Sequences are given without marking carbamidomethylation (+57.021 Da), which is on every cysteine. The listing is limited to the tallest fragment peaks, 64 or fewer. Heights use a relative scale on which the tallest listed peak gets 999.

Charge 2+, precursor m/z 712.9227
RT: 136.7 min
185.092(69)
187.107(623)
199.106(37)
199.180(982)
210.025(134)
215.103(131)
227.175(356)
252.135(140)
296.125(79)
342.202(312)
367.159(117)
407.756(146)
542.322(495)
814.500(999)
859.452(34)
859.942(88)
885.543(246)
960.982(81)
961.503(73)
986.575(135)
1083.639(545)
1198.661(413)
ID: IIDPTAPSTVVALK
Confidence: weak, 60%
Also possible: LIDPTAPSTVVALK [very weak, 25%]
I/L variants: identical fragment masses.
Precursor neutral mass: 1423.831 Da
Fragment assignments (first sequence):
185.092(69) <int. PS>
187.107(623) <?>
199.106(37) <int. PT>
199.180(982) <a2>
210.025(134) <?>
215.103(131) <?>
227.175(356) <b2>
252.135(140) <?>
296.125(79) <?>
342.202(312) <b3>
367.159(117) <?>
407.756(146) <y8 2+>
542.322(495) <y11 2+>
814.500(999) <y8>
859.452(34) <?>
859.942(88) <?>
885.543(246) <y9>
960.982(81) <?>
961.503(73) <?>
986.575(135) <?>
1083.639(545) <y11>
1198.661(413) <y12>

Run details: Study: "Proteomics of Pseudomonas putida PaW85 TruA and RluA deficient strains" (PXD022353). The sample under study is from Pseudomonas putida KT2440. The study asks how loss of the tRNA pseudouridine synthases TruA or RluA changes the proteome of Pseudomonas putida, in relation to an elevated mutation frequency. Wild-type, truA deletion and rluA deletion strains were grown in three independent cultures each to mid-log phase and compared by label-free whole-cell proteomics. Sample details: strain: PaW85 (KT2440 isogenic); material: whole cells; genotype: truA deletion; medium: M9 glucose + casamino acids; time: mid-log phase. Digestion: trypsin. Acquisition was done on LTQ Orbitrap XL.